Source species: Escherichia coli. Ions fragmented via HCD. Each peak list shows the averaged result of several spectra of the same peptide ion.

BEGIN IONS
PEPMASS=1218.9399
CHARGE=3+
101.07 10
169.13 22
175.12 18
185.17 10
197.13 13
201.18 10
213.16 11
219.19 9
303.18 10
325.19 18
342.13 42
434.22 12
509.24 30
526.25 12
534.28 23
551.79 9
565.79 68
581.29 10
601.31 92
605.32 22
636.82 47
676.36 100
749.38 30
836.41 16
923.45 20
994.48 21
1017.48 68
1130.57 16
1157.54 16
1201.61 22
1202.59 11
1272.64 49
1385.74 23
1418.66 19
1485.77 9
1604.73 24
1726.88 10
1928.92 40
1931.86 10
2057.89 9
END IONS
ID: (+304.21)-NDAAPEDIAAIVIEPVQGEGGFYASSPAFMQR
ID confidence: very high
Next best: none close
Formula: C155[13C]7H248N41[15N]O52S
Matched intensity: 70%
Bonds covered: 20 of 31
Protein's organism: Escherichia coli
Peaks accounted for: 175.12 (y1 +R), 303.18 (y2 +Q), 434.22 (y3 +M), 581.29 (y4 +F), 749.38 (y6 +PA), 836.41 (y7 +S), 923.45 (y8 +S), 994.48 (y9 +A), 1157.54 (y10 +Y), 1418.66 (y13 +GGF), 1604.73 (y15 +GE), 1928.92 (y18 +PVQ), 534.28 (b2 +(+304.21)-ND), 605.32 (b3 +A), 676.36 (b4 +A), 1017.48 (b7 +PED), 1130.57 (b8 +I), 1201.61 (b9 +A), 1272.64 (b10 +A), 1385.74 (b11 +I), 169.13 (internal PV-CO), 185.17 (internal IV-CO), 197.13 (internal PV), 213.16 (internal IV), 325.19 (internal PVQ), 342.13 (internal PED), 526.25 (internal PEDIA), 101.07 (imm. Q), 1202.59 (b9 iso1)